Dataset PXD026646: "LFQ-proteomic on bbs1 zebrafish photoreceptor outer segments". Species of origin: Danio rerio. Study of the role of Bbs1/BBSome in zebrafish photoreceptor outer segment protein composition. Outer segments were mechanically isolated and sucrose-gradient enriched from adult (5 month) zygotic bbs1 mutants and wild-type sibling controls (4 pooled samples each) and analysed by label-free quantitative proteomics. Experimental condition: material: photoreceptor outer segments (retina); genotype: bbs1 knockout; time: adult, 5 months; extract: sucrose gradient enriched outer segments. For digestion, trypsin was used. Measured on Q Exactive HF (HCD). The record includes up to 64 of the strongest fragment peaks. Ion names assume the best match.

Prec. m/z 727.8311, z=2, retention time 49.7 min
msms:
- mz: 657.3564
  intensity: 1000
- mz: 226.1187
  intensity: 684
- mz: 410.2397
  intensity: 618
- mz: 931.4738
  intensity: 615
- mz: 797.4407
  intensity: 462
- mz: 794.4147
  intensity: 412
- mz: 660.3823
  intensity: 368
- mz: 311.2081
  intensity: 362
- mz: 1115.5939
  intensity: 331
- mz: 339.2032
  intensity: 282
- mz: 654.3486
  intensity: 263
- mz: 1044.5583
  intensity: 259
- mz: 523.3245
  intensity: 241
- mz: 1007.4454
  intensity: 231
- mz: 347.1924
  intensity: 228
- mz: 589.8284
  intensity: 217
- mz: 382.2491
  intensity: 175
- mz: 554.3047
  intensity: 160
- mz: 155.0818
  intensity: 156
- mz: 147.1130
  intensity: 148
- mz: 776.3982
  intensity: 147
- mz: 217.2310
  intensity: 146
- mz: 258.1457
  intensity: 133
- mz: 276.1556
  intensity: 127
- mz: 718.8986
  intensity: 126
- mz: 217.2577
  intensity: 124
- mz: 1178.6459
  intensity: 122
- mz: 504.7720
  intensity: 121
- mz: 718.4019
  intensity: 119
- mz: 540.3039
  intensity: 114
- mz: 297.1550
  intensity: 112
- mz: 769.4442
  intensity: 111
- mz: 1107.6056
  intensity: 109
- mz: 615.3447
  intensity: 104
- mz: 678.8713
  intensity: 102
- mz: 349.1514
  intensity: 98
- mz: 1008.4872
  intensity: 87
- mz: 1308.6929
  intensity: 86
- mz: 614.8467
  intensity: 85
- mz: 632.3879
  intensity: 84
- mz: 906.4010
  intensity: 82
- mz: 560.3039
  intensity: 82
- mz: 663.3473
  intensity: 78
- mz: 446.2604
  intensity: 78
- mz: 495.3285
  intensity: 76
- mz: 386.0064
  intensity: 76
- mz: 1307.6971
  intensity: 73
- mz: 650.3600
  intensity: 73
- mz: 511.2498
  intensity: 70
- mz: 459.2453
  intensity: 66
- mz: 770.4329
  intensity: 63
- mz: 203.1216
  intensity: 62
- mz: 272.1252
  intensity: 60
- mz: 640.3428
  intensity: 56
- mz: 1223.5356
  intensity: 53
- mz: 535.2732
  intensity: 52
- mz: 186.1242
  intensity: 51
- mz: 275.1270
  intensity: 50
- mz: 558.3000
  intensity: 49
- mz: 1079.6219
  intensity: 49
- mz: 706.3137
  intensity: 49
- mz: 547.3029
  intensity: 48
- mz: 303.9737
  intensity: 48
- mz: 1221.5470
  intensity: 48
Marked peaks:
b3: 349.1514
y5: 706.3137
y7: 906.4010
y8: 1007.4454
Best candidate: YANVTAETDWER
ID confidence: 90%
Other possibilities: nothing close
Modified residues: none | Monoisotopic mass: 1453.6474 Da | Bonds covered: 4 of 11 | Organism: Danio rerio | Neutral mass: 1453.648 Da | Order taken from the database: Y1-N3, A6-E7, T8-R12